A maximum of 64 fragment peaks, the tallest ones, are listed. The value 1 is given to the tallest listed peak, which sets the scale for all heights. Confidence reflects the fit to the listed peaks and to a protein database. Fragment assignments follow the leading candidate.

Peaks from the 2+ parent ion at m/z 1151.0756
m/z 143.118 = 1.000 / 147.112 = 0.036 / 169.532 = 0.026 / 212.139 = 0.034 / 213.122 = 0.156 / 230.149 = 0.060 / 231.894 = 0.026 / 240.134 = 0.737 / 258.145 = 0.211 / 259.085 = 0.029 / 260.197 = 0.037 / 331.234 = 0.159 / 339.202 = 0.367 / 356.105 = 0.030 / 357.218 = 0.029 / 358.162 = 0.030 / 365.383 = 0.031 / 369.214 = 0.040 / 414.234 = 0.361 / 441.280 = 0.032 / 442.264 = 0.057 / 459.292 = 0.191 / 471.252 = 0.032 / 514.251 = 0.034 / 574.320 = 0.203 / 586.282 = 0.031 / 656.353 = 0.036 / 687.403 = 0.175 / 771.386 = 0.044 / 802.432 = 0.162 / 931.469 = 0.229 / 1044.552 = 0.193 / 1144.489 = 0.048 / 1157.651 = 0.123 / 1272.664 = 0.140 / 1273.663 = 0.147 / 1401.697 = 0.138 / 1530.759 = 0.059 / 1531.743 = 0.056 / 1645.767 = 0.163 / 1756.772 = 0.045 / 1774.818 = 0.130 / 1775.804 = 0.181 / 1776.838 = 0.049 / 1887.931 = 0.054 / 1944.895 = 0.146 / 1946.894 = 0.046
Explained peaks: 147.112 (y(1)+ +K) | 260.197 (y(2)+ +L) | 331.234 (y(3)+ +A) | 459.292 (y(4)+ +Q) | 574.320 (y(5)+ +D) | 687.403 (y(6)+ +L) | 802.432 (y(7)+ +D) | 931.469 (y(8)+ +E) | 1044.552 (y(9)+ +L) | 1157.651 (y(10)+ +L) | 1272.664 (y(11)+ +D) | 1401.697 (y(12)+ +E) | 1530.759 (y(13)+ +E) | 1645.767 (y(14)+ +D) | 1774.818 (y(15)+ +E) | 1887.931 (y(16)+ +L) | 1944.895 (y(17)+ +G) | 258.145 (b(2)+ +(cam)-LS) | 357.218 (b(3)+ +V) | 414.234 (b(4)+ +G) | 656.353 (b(6)+ +LE) | 771.386 (b(7)+ +D) | 1144.489 (b(10)+ +EED) | 441.280 (y(4)-H2O+) | 442.264 (y(4)-NH3+) | 240.134 (b(2)-H2O+) | 339.202 (b(3)-H2O+) | 143.118 (a(1)+) | 230.149 (a(2)+) | 358.162 (int. LED) | 1273.663 (y(11)+ iso1)
Leading candidate: (cam)-LSVGLEDEEDLLEDLDQALK
Certainty: 70%
Observed mass: 2300.137 Da

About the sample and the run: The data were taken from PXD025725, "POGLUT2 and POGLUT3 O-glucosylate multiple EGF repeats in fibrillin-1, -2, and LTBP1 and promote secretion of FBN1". In terms of species, the sample is from Homo sapiens. Sample conditions: strain: HEK293T; material: recombinant protein purified from conditioned medium; genotype: wild type; protein: FBN1 N-terminal fragment. Protease for the digest: trypsin. The instrument in this experiment was Q Exactive; ions were fragmented by HCD.